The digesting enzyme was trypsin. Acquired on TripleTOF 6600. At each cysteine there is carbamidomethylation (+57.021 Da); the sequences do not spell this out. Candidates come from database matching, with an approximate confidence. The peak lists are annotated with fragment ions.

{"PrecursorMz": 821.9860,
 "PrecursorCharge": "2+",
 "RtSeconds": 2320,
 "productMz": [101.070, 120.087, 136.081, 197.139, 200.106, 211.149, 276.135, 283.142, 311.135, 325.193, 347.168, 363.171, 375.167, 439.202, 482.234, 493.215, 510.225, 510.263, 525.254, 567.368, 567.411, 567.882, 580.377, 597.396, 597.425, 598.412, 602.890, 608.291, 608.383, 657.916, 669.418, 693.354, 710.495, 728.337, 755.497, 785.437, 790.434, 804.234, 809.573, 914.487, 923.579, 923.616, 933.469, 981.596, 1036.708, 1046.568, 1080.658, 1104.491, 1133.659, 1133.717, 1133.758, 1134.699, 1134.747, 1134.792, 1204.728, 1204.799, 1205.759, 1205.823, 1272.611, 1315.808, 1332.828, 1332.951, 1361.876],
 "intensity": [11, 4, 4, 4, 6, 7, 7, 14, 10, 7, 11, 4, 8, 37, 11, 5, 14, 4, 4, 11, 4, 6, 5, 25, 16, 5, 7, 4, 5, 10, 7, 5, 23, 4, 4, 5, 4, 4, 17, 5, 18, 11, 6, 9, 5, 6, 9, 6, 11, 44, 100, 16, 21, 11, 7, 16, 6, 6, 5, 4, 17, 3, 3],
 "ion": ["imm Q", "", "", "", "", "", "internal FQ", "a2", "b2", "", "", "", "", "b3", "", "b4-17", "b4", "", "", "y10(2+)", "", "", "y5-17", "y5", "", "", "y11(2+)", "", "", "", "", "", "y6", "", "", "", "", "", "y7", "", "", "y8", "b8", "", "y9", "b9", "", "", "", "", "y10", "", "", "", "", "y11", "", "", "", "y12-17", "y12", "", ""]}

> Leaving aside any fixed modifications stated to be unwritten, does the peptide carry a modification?
No, nothing to report.

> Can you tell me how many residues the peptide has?
Residues: 14.

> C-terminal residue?
R, that is, arginine.

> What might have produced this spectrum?
YFQAPLNVIPILVR
Confidence: 99%
Lower-ranked matches: none close

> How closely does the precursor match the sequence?
We calculate m/z 821.9876, so the error is -1.9 ppm.